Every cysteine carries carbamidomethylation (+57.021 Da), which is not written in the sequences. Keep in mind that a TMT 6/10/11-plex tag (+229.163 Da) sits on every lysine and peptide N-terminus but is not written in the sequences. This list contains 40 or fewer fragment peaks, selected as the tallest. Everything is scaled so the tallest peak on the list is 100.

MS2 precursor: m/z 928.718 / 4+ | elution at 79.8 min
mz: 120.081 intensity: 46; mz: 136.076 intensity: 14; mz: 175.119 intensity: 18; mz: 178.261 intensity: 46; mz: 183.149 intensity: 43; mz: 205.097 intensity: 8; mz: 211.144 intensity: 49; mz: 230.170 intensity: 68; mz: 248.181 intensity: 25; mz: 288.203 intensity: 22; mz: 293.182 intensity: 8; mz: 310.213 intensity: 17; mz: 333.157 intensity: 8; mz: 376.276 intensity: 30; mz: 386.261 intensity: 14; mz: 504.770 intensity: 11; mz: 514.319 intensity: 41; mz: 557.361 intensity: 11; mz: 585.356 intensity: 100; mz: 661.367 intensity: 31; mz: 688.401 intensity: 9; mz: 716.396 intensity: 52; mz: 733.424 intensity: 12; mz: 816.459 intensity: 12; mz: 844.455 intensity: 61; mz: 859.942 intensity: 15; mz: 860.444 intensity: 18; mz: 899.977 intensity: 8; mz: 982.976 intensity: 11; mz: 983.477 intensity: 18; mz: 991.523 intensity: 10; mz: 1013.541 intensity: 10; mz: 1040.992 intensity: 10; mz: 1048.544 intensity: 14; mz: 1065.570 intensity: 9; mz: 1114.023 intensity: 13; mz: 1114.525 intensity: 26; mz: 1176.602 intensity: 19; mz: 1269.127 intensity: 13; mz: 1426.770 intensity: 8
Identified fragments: b4 at 585.36 | intact tag at 230.17 | b6 at 844.46 | b5 at 716.40 | int PL at 211.14 | imm F at 120.08 | int PL-CO at 183.15 | b3 at 514.32 | y5 at 661.37 | y15²⁺ isotope at 1114.53 | y2 at 288.20 | b9 at 1176.60 | y13²⁺ isotope at 983.48 | y1 at 175.12 | y11²⁺ isotope at 860.44 | int PLV at 310.21 | y11²⁺ at 859.94 | b2 at 386.26 | b8 at 1048.54 | imm Y at 136.08 | y15²⁺ at 1114.02 | a6 at 816.46 | int MKPF at 733.42 | y13²⁺ at 982.98 | a4 at 557.36 | b7 at 991.52 | a5 at 688.40 | int FG at 205.10 | y9 at 1426.77 | int QFG at 333.16
Interpretation: GVQAMQFGQPLVFDMDYENYMKPFEIR
Assignment confidence: confident, 99%
Modified residues: only the fixed ones
Formula: C164[13C]8H257N37[15N]2O46S3
Calculated mass: 3710.8341 Da
Explained intensity: 82%
Cleavages seen: 15 of 26
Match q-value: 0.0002

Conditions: The sample originates from Cricetulus griseus. Digestion was done with trypsin. The mass spectrometer used was Orbitrap Fusion Lumos, with HCD as the fragmentation method.